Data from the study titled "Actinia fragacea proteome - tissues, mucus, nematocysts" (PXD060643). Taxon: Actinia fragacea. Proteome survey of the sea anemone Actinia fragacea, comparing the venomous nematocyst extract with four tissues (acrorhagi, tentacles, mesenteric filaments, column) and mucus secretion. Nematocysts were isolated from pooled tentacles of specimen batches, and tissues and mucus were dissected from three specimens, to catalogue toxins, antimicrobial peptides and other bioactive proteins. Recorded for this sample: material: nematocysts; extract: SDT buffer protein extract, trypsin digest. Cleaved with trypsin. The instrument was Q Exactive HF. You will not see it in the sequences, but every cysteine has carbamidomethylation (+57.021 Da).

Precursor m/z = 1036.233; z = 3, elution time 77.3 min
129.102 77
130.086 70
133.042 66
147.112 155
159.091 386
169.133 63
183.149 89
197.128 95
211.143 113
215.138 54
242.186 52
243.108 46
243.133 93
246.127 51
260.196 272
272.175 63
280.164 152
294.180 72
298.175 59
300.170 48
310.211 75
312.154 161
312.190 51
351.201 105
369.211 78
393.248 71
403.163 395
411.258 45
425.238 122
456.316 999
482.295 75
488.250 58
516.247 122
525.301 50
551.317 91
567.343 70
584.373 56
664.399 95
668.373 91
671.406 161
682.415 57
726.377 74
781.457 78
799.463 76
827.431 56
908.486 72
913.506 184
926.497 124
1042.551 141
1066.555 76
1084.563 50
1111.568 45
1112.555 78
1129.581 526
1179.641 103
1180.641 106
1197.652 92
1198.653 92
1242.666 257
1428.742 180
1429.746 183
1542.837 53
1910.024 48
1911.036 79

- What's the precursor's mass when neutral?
  First m/z − 1.00728, then × 3: 3105.677 Da.

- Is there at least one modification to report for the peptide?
  No reportable modification.

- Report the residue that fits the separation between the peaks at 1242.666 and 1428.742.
  gap=186.076; residue=tryptophan (W); residue mass=186.079

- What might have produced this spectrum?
  LECLPLTVGTLPLSALWLSENQSQPVLK, probability 0.99

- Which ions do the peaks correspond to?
  129.102 [y_1-H2O] | 130.086 [y_1-NH3] | 133.042 [imm. C(cam)] | 147.112 [y_1] | 159.091 [imm. W] | 169.133 [int. PV-CO] | 183.149 [int. LP-CO] | 197.128 [int. PV] | 211.143 [int. LP] | 215.138 [a_2] | 242.186 [y_2-H2O] | 243.108 [int. NQ] | 243.133 [b_2] | 260.196 [y_2] | 272.175 [int. LW-CO] | 280.164 [int. PLS-H2O] | 294.180 [int. PLT-H2O] | 298.175 [int. PLS] | 300.170 [int. LW] | 310.211 [int. PVL] | 312.190 [int. PLT] | 369.211 [int. GTLP] | 403.163 [b_3] | 411.258 [int. PLTV] | 456.316 [y_4] | 482.295 [int. PLSAL] | 488.250 [a_4] | 516.247 [b_4] | 567.343 [y_5-NH3] | 584.373 [y_5] | 668.373 [int. PLSALW] | 671.406 [y_6] | 726.377 [b_6] | 781.457 [y_7-H2O] | 799.463 [y_7] | 827.431 [b_7] | 908.486 [b_8-H2O] | 913.506 [y_8] | 926.497 [b_8] | 1042.551 [y_9] | 1066.555 [b_10-H2O] | 1084.563 [b_10] | 1111.568 [y_10-H2O] | 1112.555 [y_10-NH3] | 1129.581 [y_10] | 1179.641 [b_11-H2O] | 1180.641 [b_11-H2O isotope] | 1197.652 [b_11] | 1198.653 [b_11 isotope] | 1242.666 [y_11] | 1428.742 [y_12] | 1429.746 [y_12 isotope] | 1910.024 [y_17] | 1911.036 [y_17 isotope]